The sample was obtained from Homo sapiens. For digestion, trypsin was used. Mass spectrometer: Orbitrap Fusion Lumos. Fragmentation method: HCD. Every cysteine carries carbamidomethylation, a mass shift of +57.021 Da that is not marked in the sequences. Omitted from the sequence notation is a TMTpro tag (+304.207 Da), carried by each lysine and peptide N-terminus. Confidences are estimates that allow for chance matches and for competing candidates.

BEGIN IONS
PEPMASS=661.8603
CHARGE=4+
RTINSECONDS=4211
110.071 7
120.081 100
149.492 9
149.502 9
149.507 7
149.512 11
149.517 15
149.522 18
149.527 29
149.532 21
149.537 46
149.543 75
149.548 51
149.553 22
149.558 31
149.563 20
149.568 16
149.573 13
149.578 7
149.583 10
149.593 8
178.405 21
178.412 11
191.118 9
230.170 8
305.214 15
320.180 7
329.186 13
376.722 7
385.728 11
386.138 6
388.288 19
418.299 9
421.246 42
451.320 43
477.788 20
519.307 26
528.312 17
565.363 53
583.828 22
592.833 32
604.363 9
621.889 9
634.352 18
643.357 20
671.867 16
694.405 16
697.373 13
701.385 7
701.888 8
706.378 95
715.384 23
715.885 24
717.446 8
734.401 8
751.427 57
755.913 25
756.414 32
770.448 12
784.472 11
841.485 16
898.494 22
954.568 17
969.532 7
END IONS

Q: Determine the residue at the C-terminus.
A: Lysine [K].

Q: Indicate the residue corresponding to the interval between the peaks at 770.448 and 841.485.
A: The two peaks differ by 71.037; this matches alanine (A), residue mass 71.037.

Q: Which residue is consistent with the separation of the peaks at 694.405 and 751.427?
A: Gap of 57.022 observed, consistent with residue mass 57.021 for glycine (G).

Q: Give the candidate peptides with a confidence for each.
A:
  NHTLALTETGSVFAFGENK	99%

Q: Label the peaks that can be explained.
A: {"Imm-H": 110.071, "Imm-F": 120.081, "whole tag": 305.214, "b3-18^2+": 320.180, "b3^2+": 329.186, "b4-18^2+": 376.722, "b4^2+": 385.728, "b5^2+": 421.246, "y1": 451.320, "b6^2+": 477.788, "b7-18^2+": 519.307, "b7^2+": 528.312, "y2": 565.363, "b8-18^2+": 583.828, "b8^2+": 592.833, "b9-18^2+": 634.352, "b9^2+": 643.357, "b10^2+": 671.867, "y3": 694.405, "b11-18^2+": 706.378, "b11^2+": 715.384, "b11^2+ M+1": 715.885, "y4-17": 734.401, "y4": 751.427, "b12-18^2+": 755.913, "b12-18^2+ M+1": 756.414, "b4": 770.448, "b5": 841.485, "y5": 898.494, "b6": 954.568, "y6": 969.532}

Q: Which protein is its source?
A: Protein RCC2 (RCC2, Q9P258), residues 212 to 230.